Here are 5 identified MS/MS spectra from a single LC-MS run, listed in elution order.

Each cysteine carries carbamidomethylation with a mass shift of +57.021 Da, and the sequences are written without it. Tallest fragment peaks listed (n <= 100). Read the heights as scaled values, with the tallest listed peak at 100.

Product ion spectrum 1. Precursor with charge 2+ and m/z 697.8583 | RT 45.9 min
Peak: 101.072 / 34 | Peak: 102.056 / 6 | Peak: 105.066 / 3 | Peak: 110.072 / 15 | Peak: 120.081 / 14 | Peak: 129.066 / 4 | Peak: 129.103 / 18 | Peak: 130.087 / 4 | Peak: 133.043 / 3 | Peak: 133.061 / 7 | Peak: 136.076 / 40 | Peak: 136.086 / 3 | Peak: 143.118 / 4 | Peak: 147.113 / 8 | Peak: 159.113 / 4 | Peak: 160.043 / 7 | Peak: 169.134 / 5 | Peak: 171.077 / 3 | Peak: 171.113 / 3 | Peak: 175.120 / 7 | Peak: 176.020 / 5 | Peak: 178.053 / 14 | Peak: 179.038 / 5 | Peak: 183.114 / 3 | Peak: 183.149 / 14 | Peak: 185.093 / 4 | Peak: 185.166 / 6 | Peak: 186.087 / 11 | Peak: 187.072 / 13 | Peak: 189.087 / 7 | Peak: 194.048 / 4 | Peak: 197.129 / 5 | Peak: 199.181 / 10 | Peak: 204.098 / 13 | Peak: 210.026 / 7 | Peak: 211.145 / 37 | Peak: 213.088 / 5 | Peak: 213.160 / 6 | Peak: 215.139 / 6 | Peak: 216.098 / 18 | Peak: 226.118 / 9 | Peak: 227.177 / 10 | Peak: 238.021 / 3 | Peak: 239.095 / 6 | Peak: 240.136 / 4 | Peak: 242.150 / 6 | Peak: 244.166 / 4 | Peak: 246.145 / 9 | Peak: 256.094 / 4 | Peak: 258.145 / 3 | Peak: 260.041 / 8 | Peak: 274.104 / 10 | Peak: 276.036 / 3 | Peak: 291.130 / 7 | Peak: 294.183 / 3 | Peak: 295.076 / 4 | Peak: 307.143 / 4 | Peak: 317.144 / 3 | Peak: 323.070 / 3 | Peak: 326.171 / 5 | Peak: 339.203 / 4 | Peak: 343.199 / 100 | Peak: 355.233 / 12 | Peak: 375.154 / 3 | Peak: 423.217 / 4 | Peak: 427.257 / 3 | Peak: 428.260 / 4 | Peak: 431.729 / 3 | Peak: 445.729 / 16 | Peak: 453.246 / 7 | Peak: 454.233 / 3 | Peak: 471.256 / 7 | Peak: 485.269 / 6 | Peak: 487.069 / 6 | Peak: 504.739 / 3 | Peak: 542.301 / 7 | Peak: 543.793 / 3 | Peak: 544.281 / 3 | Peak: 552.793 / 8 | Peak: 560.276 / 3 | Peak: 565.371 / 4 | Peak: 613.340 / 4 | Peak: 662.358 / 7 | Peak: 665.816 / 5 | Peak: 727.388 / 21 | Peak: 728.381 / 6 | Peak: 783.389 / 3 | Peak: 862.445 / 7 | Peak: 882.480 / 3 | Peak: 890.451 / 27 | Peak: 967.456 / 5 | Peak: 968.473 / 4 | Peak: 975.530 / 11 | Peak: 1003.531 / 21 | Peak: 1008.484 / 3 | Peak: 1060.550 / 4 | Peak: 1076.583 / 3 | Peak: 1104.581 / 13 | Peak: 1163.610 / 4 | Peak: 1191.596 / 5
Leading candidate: RAQSVANYLTSQG (confidence 99%)
Share of listed intensity explained: 32%; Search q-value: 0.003; Termini: one end was not made by the enzyme
Peak assignments: 101.07 imm Q, 136.08 imm Y, 186.09 y2-H2O, 187.07 y2-NH3, 204.10 y2, 240.14 SVA-H2O internal, 258.15 SVA internal, 274.10 y3-NH3, 291.13 y3, 317.14 TSQ internal, 375.15 y4-NH3, 445.73 b8^2+, 542.30 b5, 543.79 b10-H2O^2+, 544.28 b10-NH3^2+, 552.79 b10^2+, 613.34 b6, 727.39 b7, 890.45 b8, 1003.53 b9, 1076.58 a10, 1104.58 b10, 1163.61 a11, 1191.60 b11

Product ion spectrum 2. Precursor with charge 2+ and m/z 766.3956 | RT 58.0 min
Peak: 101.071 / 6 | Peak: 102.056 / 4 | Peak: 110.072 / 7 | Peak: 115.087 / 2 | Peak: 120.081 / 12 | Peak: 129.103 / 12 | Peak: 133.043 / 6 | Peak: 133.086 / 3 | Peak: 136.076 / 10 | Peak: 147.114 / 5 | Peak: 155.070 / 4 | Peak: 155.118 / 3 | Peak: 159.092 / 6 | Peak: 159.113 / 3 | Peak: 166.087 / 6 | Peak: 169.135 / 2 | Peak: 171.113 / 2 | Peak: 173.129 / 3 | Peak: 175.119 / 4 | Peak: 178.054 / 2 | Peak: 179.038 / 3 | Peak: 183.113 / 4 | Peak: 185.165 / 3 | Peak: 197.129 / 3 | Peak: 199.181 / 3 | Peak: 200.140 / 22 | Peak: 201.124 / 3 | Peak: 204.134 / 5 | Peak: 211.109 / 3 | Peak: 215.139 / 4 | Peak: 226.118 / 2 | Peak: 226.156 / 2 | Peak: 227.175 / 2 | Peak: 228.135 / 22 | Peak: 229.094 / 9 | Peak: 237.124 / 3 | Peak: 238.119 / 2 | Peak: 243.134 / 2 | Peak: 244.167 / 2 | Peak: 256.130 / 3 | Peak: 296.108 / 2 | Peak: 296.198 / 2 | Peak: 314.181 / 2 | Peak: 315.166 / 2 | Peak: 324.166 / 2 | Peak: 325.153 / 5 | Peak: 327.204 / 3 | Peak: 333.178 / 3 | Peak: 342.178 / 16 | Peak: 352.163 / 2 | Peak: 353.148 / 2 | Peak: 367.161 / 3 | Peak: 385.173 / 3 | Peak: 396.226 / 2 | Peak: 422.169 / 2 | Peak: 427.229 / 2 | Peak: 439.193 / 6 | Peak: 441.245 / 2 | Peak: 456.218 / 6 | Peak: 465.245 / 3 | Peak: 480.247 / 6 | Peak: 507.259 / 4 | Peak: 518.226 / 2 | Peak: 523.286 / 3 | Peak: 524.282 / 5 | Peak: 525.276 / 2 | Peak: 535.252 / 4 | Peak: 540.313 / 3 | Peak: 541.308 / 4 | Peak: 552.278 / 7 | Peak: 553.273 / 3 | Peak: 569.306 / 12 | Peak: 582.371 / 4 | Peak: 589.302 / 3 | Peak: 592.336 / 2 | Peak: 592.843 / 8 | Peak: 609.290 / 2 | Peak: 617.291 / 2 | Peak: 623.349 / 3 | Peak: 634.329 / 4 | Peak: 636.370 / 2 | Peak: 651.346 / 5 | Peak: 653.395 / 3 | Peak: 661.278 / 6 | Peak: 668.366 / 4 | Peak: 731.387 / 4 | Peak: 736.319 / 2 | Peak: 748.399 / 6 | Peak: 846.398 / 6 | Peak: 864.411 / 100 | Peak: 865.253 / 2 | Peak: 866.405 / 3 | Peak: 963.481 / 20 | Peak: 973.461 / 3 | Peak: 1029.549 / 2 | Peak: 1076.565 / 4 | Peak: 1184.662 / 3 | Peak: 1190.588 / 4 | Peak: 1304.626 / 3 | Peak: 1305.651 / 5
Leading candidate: NLNNLVPGTEFEGK (confidence 99%)
Share of listed intensity explained: 60%; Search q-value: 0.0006; Termini: one end was not made by the enzyme
Peak assignments: 102.06 imm E, 120.08 imm F, 129.10 y1-H2O, 147.11 y1, 169.14 VP-CO internal, 197.13 VP internal, 200.14 a2, 204.13 y2, 211.11 b2-NH3, 228.14 b2, 229.09 NN internal, 238.12 PGT-H2O internal, 256.13 PGT internal, 314.18 a3, 315.17 y3-H2O, 324.17 b3-H2O, 325.15 b3-NH3, 327.20 NLV internal, 333.18 y3, 342.18 b3, 385.17 PGTE internal, 439.19 b4-NH3, 441.25 NNLV internal, 456.22 b4, 480.25 y4, 541.31 a5, 552.28 b5-NH3, 569.31 b5, 609.29 y5, 651.35 b6-NH3, 748.40 b7-NH3, 846.40 y8-H2O, 864.41 y8, 963.48 y9, 1076.57 y10

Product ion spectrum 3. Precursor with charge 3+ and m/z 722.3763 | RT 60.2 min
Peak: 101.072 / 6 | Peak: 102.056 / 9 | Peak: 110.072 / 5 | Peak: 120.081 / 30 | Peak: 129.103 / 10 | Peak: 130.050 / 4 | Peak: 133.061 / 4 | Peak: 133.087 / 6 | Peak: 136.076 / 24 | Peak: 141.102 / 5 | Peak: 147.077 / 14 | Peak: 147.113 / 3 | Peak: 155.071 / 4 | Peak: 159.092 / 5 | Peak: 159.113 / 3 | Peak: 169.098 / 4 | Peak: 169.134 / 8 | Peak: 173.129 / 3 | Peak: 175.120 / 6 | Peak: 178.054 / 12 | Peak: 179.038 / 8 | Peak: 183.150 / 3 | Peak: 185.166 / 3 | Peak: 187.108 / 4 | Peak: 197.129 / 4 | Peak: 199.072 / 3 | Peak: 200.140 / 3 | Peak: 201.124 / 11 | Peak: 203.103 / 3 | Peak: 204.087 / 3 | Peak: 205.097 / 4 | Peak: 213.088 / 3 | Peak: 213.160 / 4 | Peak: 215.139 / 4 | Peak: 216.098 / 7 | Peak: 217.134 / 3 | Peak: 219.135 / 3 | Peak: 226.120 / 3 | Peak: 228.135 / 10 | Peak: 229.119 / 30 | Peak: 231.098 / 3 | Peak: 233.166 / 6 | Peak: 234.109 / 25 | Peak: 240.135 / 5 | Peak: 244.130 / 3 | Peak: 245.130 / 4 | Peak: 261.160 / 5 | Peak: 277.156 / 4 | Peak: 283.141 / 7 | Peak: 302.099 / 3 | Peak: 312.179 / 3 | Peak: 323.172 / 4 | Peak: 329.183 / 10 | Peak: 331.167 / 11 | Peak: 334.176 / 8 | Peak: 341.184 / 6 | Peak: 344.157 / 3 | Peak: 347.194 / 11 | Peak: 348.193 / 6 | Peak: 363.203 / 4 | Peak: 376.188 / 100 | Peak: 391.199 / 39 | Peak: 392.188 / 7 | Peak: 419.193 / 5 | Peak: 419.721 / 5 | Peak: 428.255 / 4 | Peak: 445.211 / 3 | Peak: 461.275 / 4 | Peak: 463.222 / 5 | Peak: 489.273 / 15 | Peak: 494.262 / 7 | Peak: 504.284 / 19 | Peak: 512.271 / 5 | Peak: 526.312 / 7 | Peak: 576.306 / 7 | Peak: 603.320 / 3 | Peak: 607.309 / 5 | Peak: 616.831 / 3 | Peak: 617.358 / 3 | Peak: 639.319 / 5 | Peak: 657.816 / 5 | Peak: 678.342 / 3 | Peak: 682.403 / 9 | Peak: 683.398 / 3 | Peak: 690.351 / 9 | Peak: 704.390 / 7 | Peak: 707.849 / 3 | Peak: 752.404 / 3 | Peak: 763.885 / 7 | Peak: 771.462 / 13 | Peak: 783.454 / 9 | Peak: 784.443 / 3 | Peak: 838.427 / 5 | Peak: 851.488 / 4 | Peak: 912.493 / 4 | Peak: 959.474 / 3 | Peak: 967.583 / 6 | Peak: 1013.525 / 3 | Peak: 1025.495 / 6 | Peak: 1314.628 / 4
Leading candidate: APANWVLVN[+0.9840]GETETGVTLHR (confidence 85%); else none of these (confidence 15%)
Share of listed intensity explained: 13%; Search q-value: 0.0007
Peak assignments: 102.06 imm E, 110.07 imm H, 141.10 a2, 159.09 imm W, 169.10 b2, 175.12 y1, 240.14 b3, 312.18 y2, 526.31 y4, 639.32 b6, 657.82 y12^2+, 682.40 y6, 752.40 b7, 763.89 y14^2+, 783.45 y7, 851.49 b8, 912.49 y8, 1013.53 y9, 1314.63 y12

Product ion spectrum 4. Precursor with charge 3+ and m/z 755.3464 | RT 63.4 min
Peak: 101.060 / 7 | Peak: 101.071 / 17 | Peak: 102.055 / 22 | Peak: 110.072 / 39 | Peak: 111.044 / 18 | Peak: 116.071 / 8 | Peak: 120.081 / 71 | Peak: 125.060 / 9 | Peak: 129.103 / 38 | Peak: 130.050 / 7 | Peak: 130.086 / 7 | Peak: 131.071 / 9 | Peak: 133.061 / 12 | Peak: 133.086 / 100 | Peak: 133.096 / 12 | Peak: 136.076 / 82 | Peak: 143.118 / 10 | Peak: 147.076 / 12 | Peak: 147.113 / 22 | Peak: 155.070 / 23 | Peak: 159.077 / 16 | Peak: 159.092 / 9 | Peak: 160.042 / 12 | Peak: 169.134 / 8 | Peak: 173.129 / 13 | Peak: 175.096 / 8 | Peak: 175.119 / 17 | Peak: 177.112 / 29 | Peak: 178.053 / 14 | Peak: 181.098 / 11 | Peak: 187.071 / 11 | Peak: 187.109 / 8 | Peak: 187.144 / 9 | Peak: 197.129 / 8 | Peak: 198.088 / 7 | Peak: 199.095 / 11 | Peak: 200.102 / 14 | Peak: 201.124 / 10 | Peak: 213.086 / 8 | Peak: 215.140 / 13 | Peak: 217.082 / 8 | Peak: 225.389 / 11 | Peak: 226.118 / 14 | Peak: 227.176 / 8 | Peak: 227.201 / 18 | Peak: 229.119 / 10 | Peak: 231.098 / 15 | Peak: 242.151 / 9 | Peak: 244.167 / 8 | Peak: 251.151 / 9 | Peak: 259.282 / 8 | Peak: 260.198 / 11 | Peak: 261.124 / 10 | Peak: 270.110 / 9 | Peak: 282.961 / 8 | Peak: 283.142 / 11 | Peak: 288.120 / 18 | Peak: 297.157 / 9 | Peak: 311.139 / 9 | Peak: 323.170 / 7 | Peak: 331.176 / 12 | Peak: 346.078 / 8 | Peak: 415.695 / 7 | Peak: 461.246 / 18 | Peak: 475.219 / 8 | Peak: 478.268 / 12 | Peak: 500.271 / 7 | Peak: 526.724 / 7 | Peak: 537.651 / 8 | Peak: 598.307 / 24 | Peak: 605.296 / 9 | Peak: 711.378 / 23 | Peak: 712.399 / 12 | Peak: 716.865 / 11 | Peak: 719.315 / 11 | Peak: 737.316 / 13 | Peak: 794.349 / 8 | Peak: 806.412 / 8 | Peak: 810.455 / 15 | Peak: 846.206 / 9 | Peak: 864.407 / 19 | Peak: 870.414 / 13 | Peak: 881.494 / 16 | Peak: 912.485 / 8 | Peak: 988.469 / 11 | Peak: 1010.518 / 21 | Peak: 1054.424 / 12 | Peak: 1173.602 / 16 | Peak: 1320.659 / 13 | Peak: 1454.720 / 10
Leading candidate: TGEM[+15.9949]TDYQFYEAVIHSQAR via the M+2 peak (confidence 90%); else TGEM[+15.9949]TDYQ[+0.9840]FYEAVIHSQAR via the M+1 peak (confidence 10%)
The extra dalton could be deamidation or an isotope peak.
Share of listed intensity explained: 33%; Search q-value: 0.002
Peak assignments (top candidate): 101.07 imm Q, 102.06 imm E, 110.07 imm H, 120.08 imm F, 136.08 imm Y, 159.08 b2, 175.12 y1, 270.11 b3-H2O, 288.12 b3, 461.25 y4, 598.31 y5, 711.38 y6, 806.41 y13^2+, 810.46 y7, 881.49 y8, 1010.52 y9, 1173.60 y10, 1320.66 y11

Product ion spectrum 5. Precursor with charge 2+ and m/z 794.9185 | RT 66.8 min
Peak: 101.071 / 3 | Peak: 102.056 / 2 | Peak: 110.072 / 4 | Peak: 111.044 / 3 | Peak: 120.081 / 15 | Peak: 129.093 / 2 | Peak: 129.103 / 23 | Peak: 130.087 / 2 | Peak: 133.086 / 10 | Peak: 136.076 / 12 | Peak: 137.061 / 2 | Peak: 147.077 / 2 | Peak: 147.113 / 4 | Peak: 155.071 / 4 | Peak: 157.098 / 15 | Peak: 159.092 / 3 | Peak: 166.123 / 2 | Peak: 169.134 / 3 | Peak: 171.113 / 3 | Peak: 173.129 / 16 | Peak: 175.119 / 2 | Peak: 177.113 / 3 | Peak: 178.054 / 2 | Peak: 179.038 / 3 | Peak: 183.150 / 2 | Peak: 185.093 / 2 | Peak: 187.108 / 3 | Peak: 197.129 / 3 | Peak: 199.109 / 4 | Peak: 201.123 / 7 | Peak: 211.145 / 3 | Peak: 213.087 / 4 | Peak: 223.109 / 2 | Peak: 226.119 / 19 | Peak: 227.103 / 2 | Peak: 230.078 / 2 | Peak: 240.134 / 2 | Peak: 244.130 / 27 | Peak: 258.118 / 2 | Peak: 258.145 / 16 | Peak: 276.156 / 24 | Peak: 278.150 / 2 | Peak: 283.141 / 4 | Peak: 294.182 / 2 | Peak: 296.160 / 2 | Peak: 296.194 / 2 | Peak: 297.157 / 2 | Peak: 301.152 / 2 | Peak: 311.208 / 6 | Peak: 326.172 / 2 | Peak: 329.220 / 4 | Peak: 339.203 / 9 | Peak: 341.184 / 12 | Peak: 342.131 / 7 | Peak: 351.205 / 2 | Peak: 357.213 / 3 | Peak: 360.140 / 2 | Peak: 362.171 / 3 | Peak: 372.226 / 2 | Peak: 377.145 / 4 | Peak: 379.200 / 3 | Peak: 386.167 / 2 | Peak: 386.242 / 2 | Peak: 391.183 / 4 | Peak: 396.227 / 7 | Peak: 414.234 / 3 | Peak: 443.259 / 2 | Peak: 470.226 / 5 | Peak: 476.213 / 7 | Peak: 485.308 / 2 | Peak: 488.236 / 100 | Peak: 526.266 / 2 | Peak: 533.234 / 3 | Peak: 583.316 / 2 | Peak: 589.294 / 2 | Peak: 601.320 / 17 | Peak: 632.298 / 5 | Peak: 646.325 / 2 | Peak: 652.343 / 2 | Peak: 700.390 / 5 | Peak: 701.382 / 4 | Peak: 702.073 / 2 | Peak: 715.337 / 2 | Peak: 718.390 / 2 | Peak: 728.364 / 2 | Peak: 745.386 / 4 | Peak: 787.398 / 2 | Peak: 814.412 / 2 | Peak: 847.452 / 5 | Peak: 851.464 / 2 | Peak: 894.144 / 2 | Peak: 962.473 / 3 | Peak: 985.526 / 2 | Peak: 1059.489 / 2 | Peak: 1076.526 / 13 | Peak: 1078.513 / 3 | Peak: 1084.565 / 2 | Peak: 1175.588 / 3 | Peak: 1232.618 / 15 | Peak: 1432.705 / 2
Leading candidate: GVSIGVNDFVIPDEK (confidence 99%)
Share of listed intensity explained: 70%; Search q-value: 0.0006; Termini: one end was not made by the enzyme
Peak assignments: 102.06 imm E, 120.08 imm F, 129.10 a2, 130.09 y1-NH3, 147.11 y1, 157.10 b2, 171.11 IG internal, 173.13 SI-CO internal, 183.15 IP-CO internal, 185.09 PD-CO internal, 187.11 VS internal, 201.12 SI internal, 211.15 IP internal, 213.09 PD internal, 226.12 b3-H2O, 230.08 ND internal, 244.13 b3, 258.15 y2-H2O, 276.16 y2, 326.17 IPD internal, 329.22 a4, 339.20 b4-H2O, 342.13 PDE internal, 357.21 b4, 362.17 DFV internal, 377.15 NDF internal, 386.17 GVND internal, 386.24 a5, 391.18 y3, 396.23 b5-H2O, 414.23 b5, 470.23 y4-H2O, 476.21 VNDF internal, 488.24 y4, 601.32 y5, 700.39 y6, 847.45 y7, 1076.53 y9, 1084.57 b11-NH3, 1175.59 y10, 1232.62 y11

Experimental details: Proteolytic enzyme: trypsin. Fragmentation: HCD; instrument: Q Exactive.